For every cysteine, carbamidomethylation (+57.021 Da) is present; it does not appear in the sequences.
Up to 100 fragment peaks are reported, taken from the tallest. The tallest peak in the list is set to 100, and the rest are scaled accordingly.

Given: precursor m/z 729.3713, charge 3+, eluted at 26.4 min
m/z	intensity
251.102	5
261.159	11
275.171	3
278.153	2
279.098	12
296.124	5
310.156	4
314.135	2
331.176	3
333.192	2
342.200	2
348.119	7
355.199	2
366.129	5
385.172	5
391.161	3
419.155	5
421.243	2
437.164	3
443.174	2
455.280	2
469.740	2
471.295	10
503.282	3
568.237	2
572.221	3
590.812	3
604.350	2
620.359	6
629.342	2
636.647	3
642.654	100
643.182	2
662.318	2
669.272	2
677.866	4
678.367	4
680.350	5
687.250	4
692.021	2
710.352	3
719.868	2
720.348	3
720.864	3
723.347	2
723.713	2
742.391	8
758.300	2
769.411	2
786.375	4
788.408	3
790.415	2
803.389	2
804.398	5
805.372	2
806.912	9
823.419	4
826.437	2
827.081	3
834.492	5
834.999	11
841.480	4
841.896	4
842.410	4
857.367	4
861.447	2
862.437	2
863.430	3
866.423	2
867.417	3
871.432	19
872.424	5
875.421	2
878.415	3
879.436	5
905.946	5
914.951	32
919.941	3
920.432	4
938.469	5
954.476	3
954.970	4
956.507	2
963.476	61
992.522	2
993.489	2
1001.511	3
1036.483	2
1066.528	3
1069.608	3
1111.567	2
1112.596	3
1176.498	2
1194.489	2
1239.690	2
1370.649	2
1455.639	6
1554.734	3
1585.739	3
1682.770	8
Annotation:
471.295: y4
841.480: y7 +RVD
421.243: y7^2
956.507: y8 +D
1069.608: y9 +L
1239.690: y11 +AV
620.359: y11^2
677.866: y12^2 +D
742.391: y13^2 +E
806.912: y14^2 +E
871.432: y15^2 +E
914.951: y16^2 +S
963.476: y17^2 +P
642.654: y17^3
680.350: y18^3 +L
261.159: b2 +FL
355.199: y3-NH3
862.437: y15-H2O^2
905.946: y16-H2O^2
954.476: y17-H2O^2
954.970: y17-NH3^2
296.124: internal PSE-H2O
314.135: internal PSE
443.174: internal PSEE
572.221: internal PSEEE
687.250: internal PSEEED
678.367: y12^2 iso1
Assignment: FLPSEEEDAVLDRVDVQPK, probability 99%
Calculated mass: 2185.0903 Da; Bonds covered: 12 of 18; Residues whose order the peaks leave open: A9-V10, R13-D15, V16-K19

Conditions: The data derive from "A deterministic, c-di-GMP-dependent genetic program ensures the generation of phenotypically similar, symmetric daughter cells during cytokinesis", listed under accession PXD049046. Sample from Myxococcus xanthus. Experimental condition: material: cells; treatment: biotin 100 µM and cephalexin 35 µg/ml; time: 4 h; medium: 1% CTT liquid medium; extract: streptavidin enrichment of biotinylated proteins, on-bead tryptic digest. The enzyme used for digestion was trypsin. Mass spectrometer Orbitrap Exploris 480, fragmentation HCD.